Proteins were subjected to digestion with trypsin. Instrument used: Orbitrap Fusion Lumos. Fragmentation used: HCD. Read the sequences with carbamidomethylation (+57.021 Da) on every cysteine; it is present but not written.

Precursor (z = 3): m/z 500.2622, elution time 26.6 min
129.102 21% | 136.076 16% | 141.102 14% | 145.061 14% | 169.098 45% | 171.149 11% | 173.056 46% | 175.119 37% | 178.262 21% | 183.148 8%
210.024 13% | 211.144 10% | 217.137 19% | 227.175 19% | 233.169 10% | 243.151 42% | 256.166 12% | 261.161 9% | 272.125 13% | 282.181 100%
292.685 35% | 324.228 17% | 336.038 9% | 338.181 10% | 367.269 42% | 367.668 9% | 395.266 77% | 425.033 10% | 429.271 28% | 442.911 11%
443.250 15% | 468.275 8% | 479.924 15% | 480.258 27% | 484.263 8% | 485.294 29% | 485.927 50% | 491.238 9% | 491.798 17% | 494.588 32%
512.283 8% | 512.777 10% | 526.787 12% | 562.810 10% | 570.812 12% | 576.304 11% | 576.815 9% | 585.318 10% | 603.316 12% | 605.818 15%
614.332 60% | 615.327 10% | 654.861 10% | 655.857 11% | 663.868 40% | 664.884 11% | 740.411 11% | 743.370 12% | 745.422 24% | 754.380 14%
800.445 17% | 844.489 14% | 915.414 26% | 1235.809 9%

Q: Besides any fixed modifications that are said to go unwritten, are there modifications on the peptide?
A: Yes, this peptide carries carbamylation on the N-terminus.

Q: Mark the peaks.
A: [(145.061, "a1"), (173.056, "b1"), (175.119, "y1"), (243.151, "y4(2+)"), (272.125, "b2"), (292.685, "y5(2+)"), (442.911, "y12(3+)"), (485.294, "y4"), (494.588, "parent-NH3(3+)"), (526.787, "y9-NH3(2+)"), (570.812, "y10(2+)"), (605.818, "y11-NH3(2+)"), (614.332, "y11(2+)"), (654.861, "y12-H2O(2+)"), (663.868, "y12(2+)"), (915.414, "b8")]

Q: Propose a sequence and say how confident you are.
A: [Carbamyl]-EVSAAREEVPGRR - fairly confident, 90%